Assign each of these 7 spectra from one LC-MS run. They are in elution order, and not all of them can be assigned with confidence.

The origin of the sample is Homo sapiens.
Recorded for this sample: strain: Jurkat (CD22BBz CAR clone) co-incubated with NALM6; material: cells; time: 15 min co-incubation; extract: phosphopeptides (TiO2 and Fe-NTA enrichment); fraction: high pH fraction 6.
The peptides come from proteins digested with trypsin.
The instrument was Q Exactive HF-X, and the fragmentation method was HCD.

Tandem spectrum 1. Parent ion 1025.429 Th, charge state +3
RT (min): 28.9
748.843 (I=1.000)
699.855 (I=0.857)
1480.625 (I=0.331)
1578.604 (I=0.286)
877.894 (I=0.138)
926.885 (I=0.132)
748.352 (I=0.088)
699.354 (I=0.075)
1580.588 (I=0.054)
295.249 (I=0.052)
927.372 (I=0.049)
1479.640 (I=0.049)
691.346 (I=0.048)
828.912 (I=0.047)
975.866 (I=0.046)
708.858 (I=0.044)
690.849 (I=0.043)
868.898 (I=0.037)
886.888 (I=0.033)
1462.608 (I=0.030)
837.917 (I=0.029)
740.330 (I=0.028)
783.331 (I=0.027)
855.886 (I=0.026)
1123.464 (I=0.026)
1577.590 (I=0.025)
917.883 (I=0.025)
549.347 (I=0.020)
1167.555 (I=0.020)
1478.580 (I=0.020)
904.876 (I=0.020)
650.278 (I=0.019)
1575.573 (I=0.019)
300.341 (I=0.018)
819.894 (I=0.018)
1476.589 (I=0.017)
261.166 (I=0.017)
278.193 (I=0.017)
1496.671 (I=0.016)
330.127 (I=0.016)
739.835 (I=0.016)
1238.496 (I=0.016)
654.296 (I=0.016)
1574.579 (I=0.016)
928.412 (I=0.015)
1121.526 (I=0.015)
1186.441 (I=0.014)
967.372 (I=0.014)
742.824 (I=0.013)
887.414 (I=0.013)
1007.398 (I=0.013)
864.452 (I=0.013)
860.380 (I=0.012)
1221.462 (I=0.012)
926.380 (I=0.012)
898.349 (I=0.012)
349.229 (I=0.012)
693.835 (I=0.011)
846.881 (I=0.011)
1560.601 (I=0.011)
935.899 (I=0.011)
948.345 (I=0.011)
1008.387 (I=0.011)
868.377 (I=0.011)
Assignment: no peptide assigned

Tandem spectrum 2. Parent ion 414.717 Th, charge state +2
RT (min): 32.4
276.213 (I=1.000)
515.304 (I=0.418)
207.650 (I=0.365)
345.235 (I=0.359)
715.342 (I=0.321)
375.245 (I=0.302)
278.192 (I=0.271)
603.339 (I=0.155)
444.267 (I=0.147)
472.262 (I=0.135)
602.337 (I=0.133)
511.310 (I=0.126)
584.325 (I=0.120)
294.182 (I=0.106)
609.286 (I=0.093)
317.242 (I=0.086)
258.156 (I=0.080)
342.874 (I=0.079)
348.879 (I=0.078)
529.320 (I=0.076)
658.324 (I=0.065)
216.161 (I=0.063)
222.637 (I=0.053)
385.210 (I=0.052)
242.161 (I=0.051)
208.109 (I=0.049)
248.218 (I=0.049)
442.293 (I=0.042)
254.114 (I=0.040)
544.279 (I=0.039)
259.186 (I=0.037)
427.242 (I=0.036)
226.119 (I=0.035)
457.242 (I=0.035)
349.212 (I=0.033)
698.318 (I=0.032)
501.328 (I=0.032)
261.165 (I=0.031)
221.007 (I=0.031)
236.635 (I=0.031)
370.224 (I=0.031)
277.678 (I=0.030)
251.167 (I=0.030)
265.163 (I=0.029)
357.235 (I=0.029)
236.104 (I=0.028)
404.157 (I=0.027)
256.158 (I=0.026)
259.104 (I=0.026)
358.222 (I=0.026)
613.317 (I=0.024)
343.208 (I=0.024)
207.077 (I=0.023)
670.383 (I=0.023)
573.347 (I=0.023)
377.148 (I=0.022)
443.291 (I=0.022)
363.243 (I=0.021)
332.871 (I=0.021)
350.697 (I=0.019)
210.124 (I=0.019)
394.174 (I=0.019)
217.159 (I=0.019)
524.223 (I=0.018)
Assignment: IGNSYFK
Conf.: probable, 85%
Matched peaks: 294.18 y2 +FK, 457.24 y3 +Y, 544.28 y4 +S, 658.32 y5 +N, 715.34 y6 +G, 698.32 y6-NH3

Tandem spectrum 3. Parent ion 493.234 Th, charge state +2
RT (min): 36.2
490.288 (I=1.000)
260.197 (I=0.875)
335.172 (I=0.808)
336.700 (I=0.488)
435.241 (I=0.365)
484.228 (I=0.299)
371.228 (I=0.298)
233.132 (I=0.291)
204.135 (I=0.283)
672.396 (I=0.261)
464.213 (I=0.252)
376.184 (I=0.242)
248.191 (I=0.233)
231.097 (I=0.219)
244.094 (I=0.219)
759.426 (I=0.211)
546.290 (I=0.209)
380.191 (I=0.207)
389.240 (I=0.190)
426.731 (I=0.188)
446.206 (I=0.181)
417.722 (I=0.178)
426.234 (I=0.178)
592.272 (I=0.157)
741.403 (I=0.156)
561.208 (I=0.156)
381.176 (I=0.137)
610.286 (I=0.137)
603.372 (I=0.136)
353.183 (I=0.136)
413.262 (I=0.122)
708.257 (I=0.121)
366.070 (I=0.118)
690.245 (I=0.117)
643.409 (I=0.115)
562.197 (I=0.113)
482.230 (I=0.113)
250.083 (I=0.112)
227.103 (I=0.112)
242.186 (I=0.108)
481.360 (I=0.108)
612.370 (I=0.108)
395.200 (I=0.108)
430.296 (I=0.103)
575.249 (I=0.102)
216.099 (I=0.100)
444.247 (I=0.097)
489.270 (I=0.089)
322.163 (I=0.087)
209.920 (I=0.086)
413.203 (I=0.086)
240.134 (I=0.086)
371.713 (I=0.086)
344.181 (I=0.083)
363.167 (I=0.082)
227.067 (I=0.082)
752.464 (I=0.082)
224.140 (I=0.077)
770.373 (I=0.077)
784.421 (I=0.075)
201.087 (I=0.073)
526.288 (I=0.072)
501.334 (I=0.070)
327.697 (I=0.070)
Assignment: QSS[Phospho]LTEIK
Conf.: probable, 95%
Matched peaks: 260.20 y2 +IK, 389.24 y3 +E, 490.29 y4 +T, 603.37 y5 +L, 770.37 y6 +S[Phospho], 216.10 b2 +QS, 242.19 y2-H2O, 371.23 y3-H2O, 672.40 y6-H3PO4, 336.70 y6-H3PO4 2+, 759.43 y7-H3PO4, 366.07 b3-NH3, 708.26 b6-H2O, 444.25 precursor-H3PO4 2+, 484.23 precursor-H2O 2+, 344.18 internal LTE

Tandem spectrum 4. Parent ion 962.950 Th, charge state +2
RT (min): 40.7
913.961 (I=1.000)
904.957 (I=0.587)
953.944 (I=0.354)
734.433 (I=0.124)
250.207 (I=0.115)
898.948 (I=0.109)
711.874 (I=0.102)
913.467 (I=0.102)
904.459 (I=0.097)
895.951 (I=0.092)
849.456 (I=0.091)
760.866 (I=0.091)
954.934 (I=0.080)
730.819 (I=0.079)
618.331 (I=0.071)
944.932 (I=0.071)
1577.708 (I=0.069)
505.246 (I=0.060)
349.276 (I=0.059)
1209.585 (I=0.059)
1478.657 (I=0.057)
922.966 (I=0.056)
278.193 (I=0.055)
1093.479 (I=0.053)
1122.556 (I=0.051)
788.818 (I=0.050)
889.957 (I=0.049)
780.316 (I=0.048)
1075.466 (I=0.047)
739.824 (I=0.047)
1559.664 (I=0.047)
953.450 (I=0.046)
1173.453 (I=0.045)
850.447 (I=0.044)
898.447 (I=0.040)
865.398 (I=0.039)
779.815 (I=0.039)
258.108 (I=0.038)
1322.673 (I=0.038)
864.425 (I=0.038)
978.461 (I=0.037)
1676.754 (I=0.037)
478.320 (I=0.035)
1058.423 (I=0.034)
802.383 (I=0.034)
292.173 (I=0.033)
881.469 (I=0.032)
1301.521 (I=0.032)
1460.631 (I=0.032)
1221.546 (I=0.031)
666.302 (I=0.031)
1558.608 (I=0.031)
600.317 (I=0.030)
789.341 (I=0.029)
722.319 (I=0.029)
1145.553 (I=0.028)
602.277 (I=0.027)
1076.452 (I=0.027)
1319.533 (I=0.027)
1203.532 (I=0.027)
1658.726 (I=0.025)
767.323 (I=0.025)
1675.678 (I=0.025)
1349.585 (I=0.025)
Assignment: unknown

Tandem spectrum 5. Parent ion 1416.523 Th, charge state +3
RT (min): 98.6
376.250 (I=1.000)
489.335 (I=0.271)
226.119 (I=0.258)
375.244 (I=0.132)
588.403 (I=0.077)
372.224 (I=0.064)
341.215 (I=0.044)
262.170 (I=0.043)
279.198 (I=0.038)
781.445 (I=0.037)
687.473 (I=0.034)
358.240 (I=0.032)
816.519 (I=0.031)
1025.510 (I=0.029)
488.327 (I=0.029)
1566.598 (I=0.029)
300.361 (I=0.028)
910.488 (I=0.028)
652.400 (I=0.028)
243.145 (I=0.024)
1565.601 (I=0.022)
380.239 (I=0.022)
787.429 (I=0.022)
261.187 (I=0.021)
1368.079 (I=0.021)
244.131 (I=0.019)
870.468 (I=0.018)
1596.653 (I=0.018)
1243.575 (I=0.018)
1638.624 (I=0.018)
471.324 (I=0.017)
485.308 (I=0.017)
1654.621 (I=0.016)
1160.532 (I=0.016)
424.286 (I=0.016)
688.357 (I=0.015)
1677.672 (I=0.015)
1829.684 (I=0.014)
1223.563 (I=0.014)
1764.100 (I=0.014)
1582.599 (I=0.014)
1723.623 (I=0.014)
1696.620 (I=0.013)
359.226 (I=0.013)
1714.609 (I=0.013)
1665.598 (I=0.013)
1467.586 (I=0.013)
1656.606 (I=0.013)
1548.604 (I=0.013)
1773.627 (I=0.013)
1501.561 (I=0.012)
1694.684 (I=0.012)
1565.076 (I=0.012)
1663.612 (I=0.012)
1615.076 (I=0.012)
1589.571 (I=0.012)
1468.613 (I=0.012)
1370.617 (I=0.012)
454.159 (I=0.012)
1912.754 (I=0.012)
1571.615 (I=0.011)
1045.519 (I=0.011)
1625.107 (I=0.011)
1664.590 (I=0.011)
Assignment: none found

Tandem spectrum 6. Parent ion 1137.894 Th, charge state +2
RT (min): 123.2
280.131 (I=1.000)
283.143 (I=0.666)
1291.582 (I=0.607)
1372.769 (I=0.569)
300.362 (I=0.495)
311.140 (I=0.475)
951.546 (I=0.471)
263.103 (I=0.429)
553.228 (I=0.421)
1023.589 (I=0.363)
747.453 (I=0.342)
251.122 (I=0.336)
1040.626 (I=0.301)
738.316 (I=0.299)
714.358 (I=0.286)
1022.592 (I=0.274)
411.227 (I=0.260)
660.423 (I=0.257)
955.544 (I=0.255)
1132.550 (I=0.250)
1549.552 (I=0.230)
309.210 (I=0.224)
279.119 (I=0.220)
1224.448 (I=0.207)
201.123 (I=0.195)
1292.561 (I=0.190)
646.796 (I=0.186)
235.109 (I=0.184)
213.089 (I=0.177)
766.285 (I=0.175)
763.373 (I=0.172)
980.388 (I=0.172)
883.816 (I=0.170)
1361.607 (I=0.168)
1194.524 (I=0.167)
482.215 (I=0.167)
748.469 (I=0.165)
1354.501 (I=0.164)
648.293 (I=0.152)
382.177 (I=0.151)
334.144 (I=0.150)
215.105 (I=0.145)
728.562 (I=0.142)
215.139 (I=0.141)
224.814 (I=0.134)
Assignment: FDDGDVT[Phospho]EC[Carbamidomethyl]KM[Oxidation]DDDEEMK
Conf.: uncertain, 40%
Matched peaks: 766.29 y6, 263.10 b2 +FD, 235.11 a2

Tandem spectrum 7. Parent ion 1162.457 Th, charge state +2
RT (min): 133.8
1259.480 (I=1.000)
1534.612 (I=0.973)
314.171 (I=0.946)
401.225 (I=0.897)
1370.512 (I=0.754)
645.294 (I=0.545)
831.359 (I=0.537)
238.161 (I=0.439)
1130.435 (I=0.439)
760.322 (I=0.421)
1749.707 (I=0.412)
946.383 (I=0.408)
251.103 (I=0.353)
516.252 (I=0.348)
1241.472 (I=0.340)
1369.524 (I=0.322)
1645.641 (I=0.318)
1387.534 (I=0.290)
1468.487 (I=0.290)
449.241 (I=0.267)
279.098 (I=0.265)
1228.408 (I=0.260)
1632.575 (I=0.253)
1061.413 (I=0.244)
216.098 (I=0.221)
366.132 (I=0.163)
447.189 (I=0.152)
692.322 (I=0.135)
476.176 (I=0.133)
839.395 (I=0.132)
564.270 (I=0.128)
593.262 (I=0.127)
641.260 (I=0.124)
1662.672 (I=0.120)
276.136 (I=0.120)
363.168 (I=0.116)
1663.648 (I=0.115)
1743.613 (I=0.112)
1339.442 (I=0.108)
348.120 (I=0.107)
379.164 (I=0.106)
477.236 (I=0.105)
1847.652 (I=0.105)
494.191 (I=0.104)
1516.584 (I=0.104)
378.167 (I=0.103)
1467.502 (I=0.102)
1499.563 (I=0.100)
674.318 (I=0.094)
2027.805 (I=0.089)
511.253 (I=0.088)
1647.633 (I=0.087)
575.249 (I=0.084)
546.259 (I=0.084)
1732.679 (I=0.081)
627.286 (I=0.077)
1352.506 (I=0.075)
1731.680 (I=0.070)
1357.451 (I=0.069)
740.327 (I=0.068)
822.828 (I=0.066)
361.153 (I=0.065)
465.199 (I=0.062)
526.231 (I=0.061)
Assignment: unknown